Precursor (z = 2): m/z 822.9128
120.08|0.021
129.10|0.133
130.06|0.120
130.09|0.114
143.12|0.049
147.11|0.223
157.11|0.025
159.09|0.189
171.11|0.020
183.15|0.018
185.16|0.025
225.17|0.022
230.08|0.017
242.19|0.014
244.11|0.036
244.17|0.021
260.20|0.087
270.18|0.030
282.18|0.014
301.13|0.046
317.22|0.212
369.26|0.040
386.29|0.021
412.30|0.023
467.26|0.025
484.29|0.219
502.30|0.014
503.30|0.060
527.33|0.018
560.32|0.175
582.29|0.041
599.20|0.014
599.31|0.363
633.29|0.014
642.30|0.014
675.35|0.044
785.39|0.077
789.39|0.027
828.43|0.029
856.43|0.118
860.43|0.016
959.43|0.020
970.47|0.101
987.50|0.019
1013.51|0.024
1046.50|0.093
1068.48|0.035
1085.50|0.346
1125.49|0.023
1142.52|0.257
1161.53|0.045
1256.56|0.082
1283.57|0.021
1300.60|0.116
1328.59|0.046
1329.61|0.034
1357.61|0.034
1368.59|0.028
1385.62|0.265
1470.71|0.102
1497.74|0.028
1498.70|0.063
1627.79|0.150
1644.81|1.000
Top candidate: RIVDDWANDGWGLK
Probability: 99%
Modifications: none
Formula: C74H109N21O22
Theoretical neutral mass: 1643.8056 Da
Precursor error: +3.3 ppm
Matched intensity: 86%
Backbone bonds with an ion: 11 of 13
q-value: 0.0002
Precursor neutral mass: 1643.811 Da
Residues whose order the peaks leave open: R1-V3
Fragment ions: 147.11 y1, 260.20 y2, 317.22 y3, 503.30 y4, 560.32 y5, 675.35 y6, 789.39 y7, 860.43 y8, 1046.50 y9, 1161.53 y10, 369.26 b3, 484.29 b4, 599.31 b5, 785.39 b6, 856.43 b7, 970.47 b8, 1085.50 b9, 1142.52 b10, 1328.59 b11, 1385.62 b12, 1498.70 b13, 129.10 y1-H2O, 130.09 y1-NH3, 242.19 y2-H2O, 1357.61 y12-H2O, 1470.71 y13-H2O, 467.26 b4-NH3, 582.29 b5-NH3, 1068.48 b9-NH3, 1125.49 b10-NH3, 1368.59 b12-NH3, 828.43 a7, 1300.60 a11, 1644.81 parent, 143.12 internal-GL-CO, 171.11 internal-GL, 230.08 internal-ND, 244.11 internal-GW, 301.13 internal-GWG, 159.09 imm(W)

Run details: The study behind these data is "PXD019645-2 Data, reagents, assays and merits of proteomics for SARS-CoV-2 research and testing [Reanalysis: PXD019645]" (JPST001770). Peptides were generated by digestion with trypsin. Measurements were performed with Orbitrap Fusion Lumos as the instrument.